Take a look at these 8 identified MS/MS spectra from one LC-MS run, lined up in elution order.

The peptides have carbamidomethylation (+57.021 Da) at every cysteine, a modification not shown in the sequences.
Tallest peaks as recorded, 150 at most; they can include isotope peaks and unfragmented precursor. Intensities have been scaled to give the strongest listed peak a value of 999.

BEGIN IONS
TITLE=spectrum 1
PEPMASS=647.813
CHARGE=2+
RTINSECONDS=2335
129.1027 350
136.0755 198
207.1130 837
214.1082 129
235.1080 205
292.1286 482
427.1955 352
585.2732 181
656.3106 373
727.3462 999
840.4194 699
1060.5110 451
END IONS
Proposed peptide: SFGYIAASEHGR
Estimated probability: 99%
Competing matches: n/a
PTMs: none | Monoisotopic mass: 1293.6102 Da | Explained intensity: 71% | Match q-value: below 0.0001 | From protein: Glycine dehydrogenase (decarboxylating) (gcvP, A0AAJ5SK22)
Annotated peaks: 727.3462 y7; 207.1130 a2; 292.1286 b3; 1060.5110 y10; 656.3106 y6; 235.1080 b2; 136.0755 Y immonium; 585.2732 y5

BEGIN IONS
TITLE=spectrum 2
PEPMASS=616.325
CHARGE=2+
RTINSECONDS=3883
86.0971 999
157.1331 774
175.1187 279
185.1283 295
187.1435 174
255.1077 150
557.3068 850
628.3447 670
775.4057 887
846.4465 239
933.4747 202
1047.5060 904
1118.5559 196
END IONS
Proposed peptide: LAGGSAFAPLGDR
Estimated probability: 99%
Competing matches: n/a
PTMs: none | Monoisotopic mass: 1230.6357 Da | Explained intensity: 95% | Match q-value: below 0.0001
Annotated peaks: 86.0971 L/I immonium; 1047.5060 y11; 775.4057 y7; 557.3068 y5; 157.1331 a2; 628.3447 y6; 185.1283 b2; 175.1187 y1; 846.4465 y8; 933.4747 y9; 1118.5559 y12

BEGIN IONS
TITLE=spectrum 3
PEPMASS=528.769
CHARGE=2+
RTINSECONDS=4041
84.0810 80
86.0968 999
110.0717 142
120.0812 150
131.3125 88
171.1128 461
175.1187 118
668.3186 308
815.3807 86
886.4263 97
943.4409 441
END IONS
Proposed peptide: IGAFCYGIR
Estimated probability: 99%
Competing matches: n/a
PTMs: only the fixed ones | Monoisotopic mass: 1055.5222 Da | Explained intensity: 90% | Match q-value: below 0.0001
Annotated peaks: 86.0968 L/I immonium; 171.1128 b2; 943.4409 y8; 668.3186 y5; 120.0812 F immonium; 175.1187 y1; 886.4263 y7; 815.3807 y6

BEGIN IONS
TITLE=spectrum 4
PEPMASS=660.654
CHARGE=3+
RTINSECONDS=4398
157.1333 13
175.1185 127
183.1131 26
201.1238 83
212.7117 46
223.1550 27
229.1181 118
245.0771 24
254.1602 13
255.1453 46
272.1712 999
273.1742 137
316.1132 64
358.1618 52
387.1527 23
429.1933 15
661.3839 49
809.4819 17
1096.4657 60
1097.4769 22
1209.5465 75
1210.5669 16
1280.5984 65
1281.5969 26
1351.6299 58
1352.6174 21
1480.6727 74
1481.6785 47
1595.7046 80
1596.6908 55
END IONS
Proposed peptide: IDEAALATRYESLCDPR
Estimated probability: 90%
Competing matches: n/a
PTMs: only the fixed ones | Monoisotopic mass: 1978.9418 Da | Explained intensity: 69% | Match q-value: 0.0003
Annotated peaks: 272.1712 y2; 273.1742 y2 13C; 175.1185 y1; 229.1181 b2; 201.1238 a2; 316.1132 int(DEA); 358.1618 b3; 255.1453 y2-NH3; 245.0771 int(DE); 387.1527 int(DEAA); 429.1933 b4; 254.1602 y2-H2O

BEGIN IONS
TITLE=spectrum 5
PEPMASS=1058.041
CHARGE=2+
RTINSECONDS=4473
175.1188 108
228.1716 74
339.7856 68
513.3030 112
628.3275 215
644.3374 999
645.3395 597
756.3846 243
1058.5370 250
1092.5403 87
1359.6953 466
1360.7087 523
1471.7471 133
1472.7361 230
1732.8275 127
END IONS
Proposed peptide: VGVKEDQPGLGYLDPVTGDR
Estimated probability: 90%
Competing matches: n/a
PTMs: none | Monoisotopic mass: 2114.0644 Da | Explained intensity: 84% | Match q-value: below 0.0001
Annotated peaks: 644.3374 y6; 645.3395 y6 13C; 1360.7087 y13 13C; 1359.6953 y13; 756.3846 b7; 628.3275 b6; 1471.7471 b14; 513.3030 b5; 175.1188 y1; 1092.5403 y10; 228.1716 a3

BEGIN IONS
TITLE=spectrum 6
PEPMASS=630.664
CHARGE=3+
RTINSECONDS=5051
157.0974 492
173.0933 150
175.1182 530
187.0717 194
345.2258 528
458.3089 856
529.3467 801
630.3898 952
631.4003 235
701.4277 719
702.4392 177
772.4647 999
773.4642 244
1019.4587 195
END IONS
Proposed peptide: GVGETLSCGTGVAATALAVR
Estimated probability: 90%
Competing matches: n/a
PTMs: only the fixed ones | Monoisotopic mass: 1888.9677 Da | Explained intensity: 81% | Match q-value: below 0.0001 | From protein: Diaminopimelate epimerase (dapF, A0ACD4B236)
Annotated peaks: 772.4647 y8; 458.3089 y4; 529.3467 y5; 701.4277 y7; 175.1182 y1; 345.2258 y3; 157.0974 b2; 773.4642 y8 13C; 1019.4587 b11; 187.0717 int(GE); 173.0933 int(AT)

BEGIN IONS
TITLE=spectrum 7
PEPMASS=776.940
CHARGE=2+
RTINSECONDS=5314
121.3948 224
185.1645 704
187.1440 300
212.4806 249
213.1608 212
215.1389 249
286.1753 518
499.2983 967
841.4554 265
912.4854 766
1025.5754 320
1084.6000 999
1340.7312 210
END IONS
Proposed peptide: TLALEIAVQDPAGVR
Estimated probability: 90%
Competing matches: n/a
PTMs: none | Monoisotopic mass: 1551.8621 Da | Explained intensity: 57% | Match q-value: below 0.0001 | From protein: PF03932 family protein CutC (cutC, A0AAJ5VAC6)
Annotated peaks: 499.2983 y5; 912.4854 y9; 286.1753 b3; 1025.5754 y10; 187.1440 a2; 841.4554 y8; 215.1389 b2

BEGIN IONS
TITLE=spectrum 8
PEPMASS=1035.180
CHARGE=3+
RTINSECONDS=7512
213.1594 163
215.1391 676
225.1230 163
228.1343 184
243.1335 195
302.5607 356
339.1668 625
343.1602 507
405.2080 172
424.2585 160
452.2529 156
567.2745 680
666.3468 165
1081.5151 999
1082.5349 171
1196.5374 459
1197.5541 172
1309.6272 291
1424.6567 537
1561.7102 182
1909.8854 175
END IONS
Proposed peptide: ELGGLDVLVLNAGYQHDIDGFETLETER
Estimated probability: 90%
Competing matches: n/a
PTMs: none | Monoisotopic mass: 3102.5146 Da | Explained intensity: 86% | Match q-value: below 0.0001
Annotated peaks: 1081.5151 y9; 567.2745 b6-H2O; 215.1391 a2; 339.1668 b4-H2O; 1424.6567 y12; 343.1602 int(GGLD); 1196.5374 y10; 1309.6272 y11; 243.1335 b2; 228.1343 int(LN); 1561.7102 y13; 405.2080 y3; 666.3468 b7-H2O; 225.1230 b2-H2O; 213.1594 int(VL); 452.2529 b5-H2O

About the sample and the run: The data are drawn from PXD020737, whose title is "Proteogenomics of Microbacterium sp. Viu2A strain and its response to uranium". Taxonomy: Microbacterium sp. Recorded for this sample: strain: Viu2A. Enzymatic digestion was performed using trypsin. The instrument in this experiment was Q Exactive HF.